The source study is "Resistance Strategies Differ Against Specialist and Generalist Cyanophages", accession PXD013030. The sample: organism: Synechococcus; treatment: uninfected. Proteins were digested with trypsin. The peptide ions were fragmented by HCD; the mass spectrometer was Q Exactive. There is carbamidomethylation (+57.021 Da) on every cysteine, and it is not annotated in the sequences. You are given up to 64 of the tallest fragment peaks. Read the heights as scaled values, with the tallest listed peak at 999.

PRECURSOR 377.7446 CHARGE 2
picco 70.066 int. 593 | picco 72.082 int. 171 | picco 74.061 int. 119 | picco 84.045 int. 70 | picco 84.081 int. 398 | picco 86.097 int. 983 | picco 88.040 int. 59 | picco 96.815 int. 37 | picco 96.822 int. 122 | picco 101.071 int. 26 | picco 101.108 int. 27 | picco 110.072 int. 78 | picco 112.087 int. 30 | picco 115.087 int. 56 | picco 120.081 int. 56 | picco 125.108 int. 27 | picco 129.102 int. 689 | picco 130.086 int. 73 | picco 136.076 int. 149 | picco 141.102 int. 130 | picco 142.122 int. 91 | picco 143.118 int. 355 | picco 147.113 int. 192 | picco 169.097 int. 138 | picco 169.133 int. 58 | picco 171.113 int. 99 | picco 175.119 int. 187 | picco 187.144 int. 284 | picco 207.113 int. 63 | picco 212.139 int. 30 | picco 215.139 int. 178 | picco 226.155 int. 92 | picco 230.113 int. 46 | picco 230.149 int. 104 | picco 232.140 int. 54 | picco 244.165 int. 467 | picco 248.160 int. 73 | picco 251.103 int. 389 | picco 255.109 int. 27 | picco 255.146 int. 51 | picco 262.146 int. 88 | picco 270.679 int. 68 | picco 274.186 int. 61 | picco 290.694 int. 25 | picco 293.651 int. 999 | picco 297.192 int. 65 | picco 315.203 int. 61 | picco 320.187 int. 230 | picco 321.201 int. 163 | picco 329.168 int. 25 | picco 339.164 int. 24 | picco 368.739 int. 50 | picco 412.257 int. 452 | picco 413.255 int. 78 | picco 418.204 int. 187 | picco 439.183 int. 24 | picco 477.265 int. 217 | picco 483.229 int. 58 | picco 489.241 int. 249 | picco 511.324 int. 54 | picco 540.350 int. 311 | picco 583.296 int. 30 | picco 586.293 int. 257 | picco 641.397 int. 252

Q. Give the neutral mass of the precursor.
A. That works out to 753.475 Da: (m/z − 1.00728) × 2.

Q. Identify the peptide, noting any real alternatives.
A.
* LTKPAPK | 99%

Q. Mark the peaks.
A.
86.097,imm(L/I)
129.102,y1-H2O
70.066,imm(P)
244.165,y2
412.257,y4
84.081,imm(K-NH3)
540.350,y5
187.144,a2
641.397,y6
147.113,y1
215.139,b2
321.201,y6++
74.061,imm(T)
226.155,y2-H2O
130.086,y1-NH3
270.679,y5++
297.192,y3-H2O
315.203,y3
511.324,b5
368.739,p-H2O++
101.108,imm(K)

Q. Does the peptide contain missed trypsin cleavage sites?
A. No missed sites.